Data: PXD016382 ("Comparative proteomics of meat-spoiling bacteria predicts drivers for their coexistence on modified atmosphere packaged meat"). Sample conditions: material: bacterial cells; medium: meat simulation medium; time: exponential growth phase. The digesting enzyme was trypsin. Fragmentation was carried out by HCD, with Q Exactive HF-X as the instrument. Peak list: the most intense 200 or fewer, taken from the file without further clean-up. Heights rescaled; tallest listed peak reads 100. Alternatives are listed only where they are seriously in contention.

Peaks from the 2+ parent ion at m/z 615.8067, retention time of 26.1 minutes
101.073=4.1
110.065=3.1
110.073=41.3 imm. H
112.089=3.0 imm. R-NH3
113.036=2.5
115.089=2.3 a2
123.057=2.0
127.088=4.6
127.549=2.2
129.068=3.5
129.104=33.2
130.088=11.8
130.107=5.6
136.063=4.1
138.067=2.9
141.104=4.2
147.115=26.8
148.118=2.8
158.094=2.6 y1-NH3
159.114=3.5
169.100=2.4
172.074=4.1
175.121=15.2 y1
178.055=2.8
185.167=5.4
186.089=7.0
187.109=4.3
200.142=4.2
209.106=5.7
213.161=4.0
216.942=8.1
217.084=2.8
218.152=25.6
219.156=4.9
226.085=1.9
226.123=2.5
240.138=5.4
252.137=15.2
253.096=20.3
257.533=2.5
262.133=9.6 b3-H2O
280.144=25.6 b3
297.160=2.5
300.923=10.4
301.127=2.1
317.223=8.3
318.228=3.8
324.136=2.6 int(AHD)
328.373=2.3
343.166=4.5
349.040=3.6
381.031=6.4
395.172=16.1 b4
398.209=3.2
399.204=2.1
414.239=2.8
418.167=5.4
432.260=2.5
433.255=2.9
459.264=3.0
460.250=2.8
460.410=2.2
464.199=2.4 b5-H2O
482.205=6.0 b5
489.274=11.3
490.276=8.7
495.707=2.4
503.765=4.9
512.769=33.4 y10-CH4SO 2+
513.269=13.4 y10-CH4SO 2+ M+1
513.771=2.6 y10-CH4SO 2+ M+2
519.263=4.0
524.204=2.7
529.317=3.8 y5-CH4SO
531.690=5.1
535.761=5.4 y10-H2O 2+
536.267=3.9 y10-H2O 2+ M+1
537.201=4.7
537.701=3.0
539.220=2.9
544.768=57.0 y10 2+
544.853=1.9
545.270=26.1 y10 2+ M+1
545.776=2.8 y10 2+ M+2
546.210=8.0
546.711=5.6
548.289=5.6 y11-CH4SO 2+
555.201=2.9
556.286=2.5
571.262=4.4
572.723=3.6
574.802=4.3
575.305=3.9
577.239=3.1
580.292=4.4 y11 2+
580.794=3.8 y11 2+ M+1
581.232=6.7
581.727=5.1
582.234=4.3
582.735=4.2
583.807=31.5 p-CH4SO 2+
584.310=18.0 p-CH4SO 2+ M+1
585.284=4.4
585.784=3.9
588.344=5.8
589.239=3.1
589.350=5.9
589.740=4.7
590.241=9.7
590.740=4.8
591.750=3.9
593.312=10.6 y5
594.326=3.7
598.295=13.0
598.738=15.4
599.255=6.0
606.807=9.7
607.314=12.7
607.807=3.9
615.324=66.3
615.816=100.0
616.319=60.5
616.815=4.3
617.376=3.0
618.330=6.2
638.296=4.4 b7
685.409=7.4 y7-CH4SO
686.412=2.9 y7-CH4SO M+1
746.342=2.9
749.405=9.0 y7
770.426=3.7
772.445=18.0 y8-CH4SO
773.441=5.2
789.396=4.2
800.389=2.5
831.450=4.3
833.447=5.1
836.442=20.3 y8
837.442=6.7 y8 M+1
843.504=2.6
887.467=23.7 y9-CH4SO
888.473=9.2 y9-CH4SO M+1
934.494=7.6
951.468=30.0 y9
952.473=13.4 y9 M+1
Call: AAHDSGVAM(+15.99)ISR (99%)
Mods: oxidation on M9; Error: +13.5 ppm; Matched intensity: 38%; Cleavages seen: 7 of 11; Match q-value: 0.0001; Observed mass: 1229.599 Da